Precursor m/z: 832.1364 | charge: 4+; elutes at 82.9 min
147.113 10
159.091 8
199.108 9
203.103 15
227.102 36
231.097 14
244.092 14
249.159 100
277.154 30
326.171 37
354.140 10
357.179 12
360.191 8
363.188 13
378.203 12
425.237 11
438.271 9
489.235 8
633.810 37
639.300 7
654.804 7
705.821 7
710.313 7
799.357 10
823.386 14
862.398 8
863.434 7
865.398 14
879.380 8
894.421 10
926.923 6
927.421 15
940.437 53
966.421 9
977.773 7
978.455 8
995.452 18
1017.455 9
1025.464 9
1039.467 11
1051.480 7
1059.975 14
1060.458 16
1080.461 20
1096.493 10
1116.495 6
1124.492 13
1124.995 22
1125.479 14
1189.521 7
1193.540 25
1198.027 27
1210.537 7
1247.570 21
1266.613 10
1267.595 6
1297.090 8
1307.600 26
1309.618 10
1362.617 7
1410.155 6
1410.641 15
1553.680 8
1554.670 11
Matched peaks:
| m/z | ion |
|---|---|
| 147.113 | y1 +K |
| 363.188 | y3 +SE |
| 639.300 | y5 +FE |
| 1039.467 | y9 |
| 1266.613 | y11 +AR |
| 633.810 | y11^2 |
| 862.398 | y15^2 |
| 926.923 | y16^2 +E |
| 995.452 | y17^2 +H |
| 1059.975 | y18^2 +E |
| 1124.492 | y19^2 +E |
| 1198.027 | y20^2 +F |
| 1247.570 | y21^2 +V |
| 1297.090 | y22^2 +V |
| 1410.155 | y24^2 +PE |
| 940.437 | y24^3 |
| 277.154 | b2 +YI |
| 378.203 | b3 +T |
| 1017.455 | b26^3 |
| 1060.458 | b27^3 +E |
| 1189.521 | y20-NH3^2 |
| 360.191 | b3-H2O |
| 489.235 | b4-H2O |
| 249.159 | a2 |
| 199.108 | internal EP-CO |
| 203.103 | internal TE-CO |
| 227.102 | internal EP |
| 231.097 | internal TE |
| 244.092 | internal NE |
| 326.171 | internal PEV |
| 425.237 | internal PEVV |
| 1124.995 | y19^2 M+1 |
Peptide call: YITEPEVVFEEHEVNEDARPMTAFESEK
Assignment confidence: confident
Competing matches: none
Calculated mass: 3324.5133 Da
Precursor mass error: +1.0 ppm
Bond coverage: 17 of 27
Protein match: G-rich sequence factor 1 (Grsf1, A0A8I6G4I5)
Position in protein: 494-521
Species: Rattus norvegicus

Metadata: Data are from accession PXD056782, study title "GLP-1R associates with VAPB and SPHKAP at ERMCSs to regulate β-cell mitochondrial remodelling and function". Organism of origin: Rattus norvegicus. Digestion: trypsin. Instrument: Q Exactive; fragmentation: HCD.